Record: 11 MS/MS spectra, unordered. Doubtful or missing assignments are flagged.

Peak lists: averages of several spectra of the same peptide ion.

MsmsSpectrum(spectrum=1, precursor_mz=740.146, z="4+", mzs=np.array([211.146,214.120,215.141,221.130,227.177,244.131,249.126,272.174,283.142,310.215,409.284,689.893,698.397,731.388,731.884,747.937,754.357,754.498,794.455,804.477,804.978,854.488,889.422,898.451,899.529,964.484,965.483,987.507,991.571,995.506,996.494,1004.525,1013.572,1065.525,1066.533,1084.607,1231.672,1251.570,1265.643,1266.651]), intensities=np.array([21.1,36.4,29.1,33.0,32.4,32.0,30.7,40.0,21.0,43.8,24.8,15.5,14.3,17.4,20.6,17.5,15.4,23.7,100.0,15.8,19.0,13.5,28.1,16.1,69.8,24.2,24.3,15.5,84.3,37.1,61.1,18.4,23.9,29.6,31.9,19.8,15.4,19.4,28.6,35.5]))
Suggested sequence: DVYPHAAPVADDVLVTFQHQPIGLAKR - 90%
Modifications: none
Cleavages seen: 6 of 26
Annotation:
754.50: y7
698.40: y12^2
747.94: y13^2
804.48: y14^2
754.36: b7
1251.57: b12
689.89: y12-NH3^2
804.98: y14^2+i

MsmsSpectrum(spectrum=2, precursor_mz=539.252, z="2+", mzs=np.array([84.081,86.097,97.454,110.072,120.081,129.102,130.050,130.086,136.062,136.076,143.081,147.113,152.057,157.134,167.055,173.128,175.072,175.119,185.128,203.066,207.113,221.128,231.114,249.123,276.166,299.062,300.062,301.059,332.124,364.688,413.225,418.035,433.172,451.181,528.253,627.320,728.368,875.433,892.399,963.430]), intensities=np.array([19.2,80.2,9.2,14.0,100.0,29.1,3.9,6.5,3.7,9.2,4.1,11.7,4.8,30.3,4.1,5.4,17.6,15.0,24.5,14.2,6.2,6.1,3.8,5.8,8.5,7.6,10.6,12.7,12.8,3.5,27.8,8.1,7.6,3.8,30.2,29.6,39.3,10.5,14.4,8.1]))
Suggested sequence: DSFTVDHTR - 99%
Modifications: none
Cleavages seen: 7 of 8
Annotation:
175.12: y1
276.17: y2
413.23: y3
528.25: y4
627.32: y5
728.37: y6
364.69: y6^2
875.43: y7
203.07: b2
451.18: b4
332.12: b3-H2O
433.17: b4-H2O
175.07: a2
221.13: internal FT-CO
231.11: internal FT-H2O
249.12: internal FT
110.07: immonium H
120.08: immonium F

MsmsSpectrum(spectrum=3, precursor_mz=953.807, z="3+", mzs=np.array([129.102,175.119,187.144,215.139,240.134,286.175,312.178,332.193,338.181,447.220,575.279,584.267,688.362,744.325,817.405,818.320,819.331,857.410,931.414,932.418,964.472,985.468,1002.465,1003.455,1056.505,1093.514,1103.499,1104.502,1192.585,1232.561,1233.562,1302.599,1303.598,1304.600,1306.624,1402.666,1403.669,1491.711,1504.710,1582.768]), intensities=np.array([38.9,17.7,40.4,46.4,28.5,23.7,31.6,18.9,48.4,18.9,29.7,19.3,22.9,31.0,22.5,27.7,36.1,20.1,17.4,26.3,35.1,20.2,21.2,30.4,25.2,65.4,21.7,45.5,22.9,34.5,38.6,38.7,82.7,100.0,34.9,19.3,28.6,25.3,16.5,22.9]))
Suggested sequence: EKPTFVYHFPASQASLAQISTEDHR - 90%
Modifications: none
Cleavages seen: 6 of 24
Annotation:
175.12: y1
312.18: y2
744.33: y6
857.41: y7
985.47: y8
1056.51: y9
240.13: b2-H2O

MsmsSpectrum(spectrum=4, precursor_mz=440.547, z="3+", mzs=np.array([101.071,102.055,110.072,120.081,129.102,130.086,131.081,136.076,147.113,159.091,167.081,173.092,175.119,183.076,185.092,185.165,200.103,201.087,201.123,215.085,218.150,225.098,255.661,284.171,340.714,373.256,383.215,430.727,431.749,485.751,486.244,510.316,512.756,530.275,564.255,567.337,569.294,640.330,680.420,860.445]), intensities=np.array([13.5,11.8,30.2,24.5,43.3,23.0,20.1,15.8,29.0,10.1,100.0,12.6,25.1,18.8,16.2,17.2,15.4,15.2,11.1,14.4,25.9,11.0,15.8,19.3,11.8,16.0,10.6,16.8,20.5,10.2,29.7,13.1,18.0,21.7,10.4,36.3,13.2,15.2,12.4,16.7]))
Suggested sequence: EMAQDELREAK - 90%
Modifications: none
Cleavages seen: 4 of 10
Annotation:
147.11: y1
218.15: y2
860.45: y7
430.73: y7^2
530.28: y9^2
129.10: y1-H2O
130.09: y1-NH3
201.12: y2-NH3
485.75: y8-H2O^2
486.24: y8-NH3^2
102.06: a1
101.07: immonium Q

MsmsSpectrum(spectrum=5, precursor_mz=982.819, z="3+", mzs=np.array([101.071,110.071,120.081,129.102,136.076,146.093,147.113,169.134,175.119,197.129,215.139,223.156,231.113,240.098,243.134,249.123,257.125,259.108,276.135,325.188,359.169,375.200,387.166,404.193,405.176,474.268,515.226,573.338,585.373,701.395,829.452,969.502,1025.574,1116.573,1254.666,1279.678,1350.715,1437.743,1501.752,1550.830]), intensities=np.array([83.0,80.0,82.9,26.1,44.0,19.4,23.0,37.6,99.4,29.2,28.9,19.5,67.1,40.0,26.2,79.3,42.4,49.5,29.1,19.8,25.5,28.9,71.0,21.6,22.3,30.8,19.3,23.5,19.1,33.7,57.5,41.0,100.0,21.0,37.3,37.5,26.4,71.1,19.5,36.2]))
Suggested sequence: EFQQLDFSSLHLSAGGGM[Oxidation]PVQQVVAER - 90%
Modifications: oxidation on M18
Cleavages seen: 9 of 26
Annotation:
175.12: y1
375.20: y3
474.27: y4
573.34: y5
701.40: y6
829.45: y7
1025.57: y9
1501.75: y15
405.18: b3
1279.68: y13-CH4SO
1350.72: y14-CH4SO
1437.74: y15-CH4SO
1550.83: y16-CH4SO
259.11: b2-H2O
387.17: b3-H2O
515.23: b4-H2O
249.12: a2
169.13: internal PV-CO
197.13: internal PV
257.13: internal QQ
276.14: internal FQ
325.19: internal PVQ
404.19: internal FQQ
101.07: immonium Q
110.07: immonium H
120.08: immonium F

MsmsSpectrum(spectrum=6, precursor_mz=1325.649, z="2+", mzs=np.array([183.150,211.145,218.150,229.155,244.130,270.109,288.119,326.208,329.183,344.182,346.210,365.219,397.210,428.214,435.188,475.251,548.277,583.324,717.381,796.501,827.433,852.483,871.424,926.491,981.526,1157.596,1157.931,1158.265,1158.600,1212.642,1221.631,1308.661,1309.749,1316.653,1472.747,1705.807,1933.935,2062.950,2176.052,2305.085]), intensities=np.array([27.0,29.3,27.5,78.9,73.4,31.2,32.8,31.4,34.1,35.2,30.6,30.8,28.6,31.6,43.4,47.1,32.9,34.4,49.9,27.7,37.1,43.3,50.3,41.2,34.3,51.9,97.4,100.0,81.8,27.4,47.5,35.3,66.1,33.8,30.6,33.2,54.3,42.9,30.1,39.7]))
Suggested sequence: DTAFLMEQLELREELDEIEQAK - 90%
Modifications: none
Cleavages seen: 10 of 21
Annotation:
218.15: y2
346.21: y3
475.25: y4
717.38: y6
1472.75: y12
288.12: b3
435.19: b4
548.28: b5
1705.81: b14
1933.94: b16
2062.95: b17
2176.05: b18
2305.09: b19
329.18: y3-NH3
270.11: b3-H2O
1316.65: p-H2O^2

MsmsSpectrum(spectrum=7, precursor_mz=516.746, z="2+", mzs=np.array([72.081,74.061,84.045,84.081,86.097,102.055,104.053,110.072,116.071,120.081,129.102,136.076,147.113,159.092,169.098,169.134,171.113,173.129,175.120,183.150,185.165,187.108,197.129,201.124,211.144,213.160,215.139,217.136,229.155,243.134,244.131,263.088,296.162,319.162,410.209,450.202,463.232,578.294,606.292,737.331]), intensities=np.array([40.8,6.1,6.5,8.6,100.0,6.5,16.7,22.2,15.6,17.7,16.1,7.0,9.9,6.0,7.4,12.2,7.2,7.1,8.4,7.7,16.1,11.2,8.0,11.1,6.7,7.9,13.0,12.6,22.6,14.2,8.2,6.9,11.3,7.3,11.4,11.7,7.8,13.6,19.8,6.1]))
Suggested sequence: E[Glu->pyro-Glu]ALMGVMGDK - 99%
Modifications: cyclisation to pyroglutamate on E1
Cleavages seen: 5 of 9
Annotation:
147.11: y1
319.16: y3
450.20: y4
606.29: y6
737.33: y7
296.16: b3
129.10: y1-H2O
244.13: y2-H2O
84.05: a1
72.08: immonium V
84.08: immonium K-NH3
86.10: immonium L/I
104.05: immonium M

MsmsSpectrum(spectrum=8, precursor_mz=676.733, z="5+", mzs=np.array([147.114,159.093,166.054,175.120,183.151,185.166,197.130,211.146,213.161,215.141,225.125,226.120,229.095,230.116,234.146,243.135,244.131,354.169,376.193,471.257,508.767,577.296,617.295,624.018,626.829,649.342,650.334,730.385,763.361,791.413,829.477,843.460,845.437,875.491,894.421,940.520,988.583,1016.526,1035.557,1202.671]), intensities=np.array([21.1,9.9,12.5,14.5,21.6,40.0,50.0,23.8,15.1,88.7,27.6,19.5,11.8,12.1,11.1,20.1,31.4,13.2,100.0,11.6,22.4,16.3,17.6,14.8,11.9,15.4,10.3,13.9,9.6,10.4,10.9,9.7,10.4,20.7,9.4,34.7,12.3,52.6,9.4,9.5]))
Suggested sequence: ELGGNYYSDPDVPPRAHPADVLPQEMDKLR - 60%; or another sequence or form - 40%
Annotation:
175.12: y1
791.41: y6
1016.53: y8
508.77: y8^2
1035.56: y18^2
243.14: b2
225.13: b2-H2O
215.14: a2
229.10: internal GGN

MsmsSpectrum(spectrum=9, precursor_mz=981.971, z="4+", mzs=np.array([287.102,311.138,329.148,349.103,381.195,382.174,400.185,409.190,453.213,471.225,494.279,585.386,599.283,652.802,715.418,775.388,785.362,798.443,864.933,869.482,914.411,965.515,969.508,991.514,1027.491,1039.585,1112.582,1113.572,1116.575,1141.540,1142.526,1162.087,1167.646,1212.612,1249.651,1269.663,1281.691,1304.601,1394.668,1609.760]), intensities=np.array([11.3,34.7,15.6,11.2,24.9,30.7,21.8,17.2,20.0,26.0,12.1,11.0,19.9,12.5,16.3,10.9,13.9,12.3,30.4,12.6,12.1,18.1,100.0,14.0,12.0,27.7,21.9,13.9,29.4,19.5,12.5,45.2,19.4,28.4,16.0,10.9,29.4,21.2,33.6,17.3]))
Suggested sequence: EAQAAQWELNYVALDGNIGC[Carbamidomethyl]MVN[Deamidated]GAGLAMGTMDIVKL - 55%; or EAQAAQWELNYVALDGN[Deamidated]IGC[Carbamidomethyl]MVNGAGLAMGTMDIVKL - 30%
Localization is not certain.
Annotation (top candidate):
329.15: b3
400.19: b4
471.23: b5
599.28: b6
785.36: b7
914.41: b8
1027.49: b9
1141.54: b10
1304.60: b11
311.14: b3-H2O
382.17: b4-H2O
453.21: b5-H2O
287.10: internal DGN
349.10: internal GC[Carbamidomethyl]M
1142.53: b10+i

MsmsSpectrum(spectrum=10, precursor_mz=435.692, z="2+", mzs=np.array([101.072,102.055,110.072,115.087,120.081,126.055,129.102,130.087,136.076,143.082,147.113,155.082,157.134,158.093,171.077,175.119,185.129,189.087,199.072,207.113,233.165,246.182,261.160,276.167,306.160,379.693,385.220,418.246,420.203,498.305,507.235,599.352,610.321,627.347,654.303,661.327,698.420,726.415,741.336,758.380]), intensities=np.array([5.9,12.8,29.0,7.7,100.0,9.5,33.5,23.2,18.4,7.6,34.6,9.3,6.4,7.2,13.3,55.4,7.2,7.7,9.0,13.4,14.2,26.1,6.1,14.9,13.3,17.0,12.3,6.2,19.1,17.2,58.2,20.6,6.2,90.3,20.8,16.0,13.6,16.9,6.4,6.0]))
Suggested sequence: ESFSNMR - 99%
Modifications: none
Cleavages seen: 6 of 6
Annotation:
175.12: y1
306.16: y2
420.20: y3
507.24: y4
654.30: y5
741.34: y6
158.09: y1-NH3
199.07: b2-H2O
102.06: a1
189.09: a2
120.08: immonium F

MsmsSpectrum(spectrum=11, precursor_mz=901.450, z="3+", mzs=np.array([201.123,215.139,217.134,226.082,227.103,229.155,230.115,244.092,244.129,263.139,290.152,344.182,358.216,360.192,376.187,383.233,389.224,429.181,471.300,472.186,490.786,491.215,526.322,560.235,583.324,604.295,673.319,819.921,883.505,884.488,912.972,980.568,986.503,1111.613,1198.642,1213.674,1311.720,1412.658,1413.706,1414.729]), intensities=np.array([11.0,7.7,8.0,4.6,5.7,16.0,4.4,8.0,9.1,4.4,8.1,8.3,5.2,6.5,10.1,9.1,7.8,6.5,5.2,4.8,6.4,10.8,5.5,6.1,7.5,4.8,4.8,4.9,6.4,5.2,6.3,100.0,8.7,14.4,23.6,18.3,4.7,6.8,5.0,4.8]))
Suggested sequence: ENVM[Oxidation]QLFSVLLGDNHGLDIDTLDK - 60%; or another sequence or form - 40%
Annotation:
1412.66: y13
819.92: y15^2
912.97: y17^2
986.50: y18^2
244.09: b2
244.13: y2-H2O
344.18: y6-NH3^2
226.08: b2-H2O
472.19: b4-H2O

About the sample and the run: The biological source of the sample is Escherichia coli. Fragmentation | HCD.